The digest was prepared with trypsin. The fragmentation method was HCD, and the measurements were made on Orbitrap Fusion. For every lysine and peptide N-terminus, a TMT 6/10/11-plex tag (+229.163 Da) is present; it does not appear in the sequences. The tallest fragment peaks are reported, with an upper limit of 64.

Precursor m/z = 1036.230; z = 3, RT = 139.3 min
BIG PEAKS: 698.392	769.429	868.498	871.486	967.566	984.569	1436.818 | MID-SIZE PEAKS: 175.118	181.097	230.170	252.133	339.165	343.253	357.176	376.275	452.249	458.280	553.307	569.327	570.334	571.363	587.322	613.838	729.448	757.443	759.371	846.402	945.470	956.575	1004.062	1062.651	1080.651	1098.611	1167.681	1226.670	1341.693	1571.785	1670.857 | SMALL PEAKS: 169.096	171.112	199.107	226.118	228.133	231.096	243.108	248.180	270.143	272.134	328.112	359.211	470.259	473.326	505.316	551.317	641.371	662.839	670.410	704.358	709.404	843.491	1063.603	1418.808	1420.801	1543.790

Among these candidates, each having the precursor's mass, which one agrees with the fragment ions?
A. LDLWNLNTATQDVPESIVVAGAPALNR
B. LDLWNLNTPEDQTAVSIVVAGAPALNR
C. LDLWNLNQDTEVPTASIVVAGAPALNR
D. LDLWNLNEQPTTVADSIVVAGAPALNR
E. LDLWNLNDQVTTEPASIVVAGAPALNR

Chosen: C (LDLWNLNQDTEVPTASIVVAGAPALNR). Matches (b and y ions) = 16 for A, 16 for B, 21 for C, 16 for D and 17 for E.

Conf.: 99%
Assigned peaks: 169.10 internal AP; 171.11 internal VA; 175.12 y1; 181.10 internal PT-H2O; 199.11 internal PT; 226.12 internal GAP; 228.13 internal NL; 230.17 intact tag; 231.10 internal TE; 243.11 internal NQ; 252.13 internal PTA-H2O; 270.14 internal PTA; 272.13 y2-NH3; 343.25 b1; 357.18 internal PTAS; 458.28 b2; 470.26 internal PTASI; 553.31 y5-NH3; 569.33 internal PTASIV; 570.33 y5; 571.36 b3; 641.37 y6; 698.39 y7; 729.45 a4; 757.44 b4; 769.43 y8; 843.49 a5; 868.50 y9; 871.49 b5; 956.58 a6; 967.57 y10; 984.57 b6; 1080.65 y11; 1098.61 b7; 1167.68 y12; 1226.67 b8; 1341.69 b9; 1418.81 y15-H2O; 1436.82 y15; 1543.79 a11; 1571.79 b11; 1670.86 b12